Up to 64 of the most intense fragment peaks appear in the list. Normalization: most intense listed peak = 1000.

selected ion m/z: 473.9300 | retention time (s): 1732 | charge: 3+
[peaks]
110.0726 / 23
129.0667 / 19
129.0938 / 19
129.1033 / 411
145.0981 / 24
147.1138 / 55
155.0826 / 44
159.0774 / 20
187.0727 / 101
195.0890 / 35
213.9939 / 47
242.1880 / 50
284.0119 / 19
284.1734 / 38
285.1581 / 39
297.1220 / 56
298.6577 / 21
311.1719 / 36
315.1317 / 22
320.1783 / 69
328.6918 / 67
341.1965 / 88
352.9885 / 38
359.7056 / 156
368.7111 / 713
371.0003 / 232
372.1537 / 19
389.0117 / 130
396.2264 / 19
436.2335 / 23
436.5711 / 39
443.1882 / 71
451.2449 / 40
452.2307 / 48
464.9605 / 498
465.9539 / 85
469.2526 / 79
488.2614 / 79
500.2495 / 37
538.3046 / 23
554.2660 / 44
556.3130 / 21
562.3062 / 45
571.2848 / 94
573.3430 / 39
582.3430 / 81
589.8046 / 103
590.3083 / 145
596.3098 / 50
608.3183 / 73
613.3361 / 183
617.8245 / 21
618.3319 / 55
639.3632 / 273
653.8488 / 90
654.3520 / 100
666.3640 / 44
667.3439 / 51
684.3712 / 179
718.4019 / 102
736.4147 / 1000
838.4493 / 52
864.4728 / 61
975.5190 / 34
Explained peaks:
147.1138  y1
284.1734  y2
341.1965  y3
469.2526  y4
582.3430  y5
639.3632  y6
736.4147  y7
368.7111  y7++
864.4728  y9
589.8046  y12++
653.8488  y13++
436.2335  y13+++
242.1880  b2
556.3130  b5
613.3361  b6
684.3712  b7
838.4493  b9
129.1033  y1-H2O
451.2449  y4-H2O
452.2307  y4-NH3
975.5190  y10-NH3
488.2614  y10-NH3++
538.3046  b5-H2O
596.3098  b6-NH3
298.6577  b6-NH3++
666.3640  b7-H2O
667.3439  b7-NH3
129.0667  int. GA
155.0826  int. PG
159.0774  int. GE-CO
187.0727  int. GE
195.0890  int. GH
297.1220  int. GEQ-H2O
315.1317  int. GEQ
372.1537  int. GEQG
396.2264  int. PGLQ
590.3083  int. PGLQGH
110.0726  Imm-H
654.3520  y13++ isotope
Rank 1: IKGEQGAPGLQGHK
Confidence: confident
Not ruled out: n/a
Calculated monoisotopic mass: 1418.7630 Da
Error: +3.6 ppm
Cleavages seen: 11 of 13
Source protein: Macrophage receptor MARCO (MARCO, Q9UEW3)
Protein positions: 146-159
Protein's organism: Homo sapiens
Residues whose order the peaks leave open: G3-Q5

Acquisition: The sample is from Homo sapiens. Cleavage enzyme: trypsin. Ion dissociation was performed by HCD.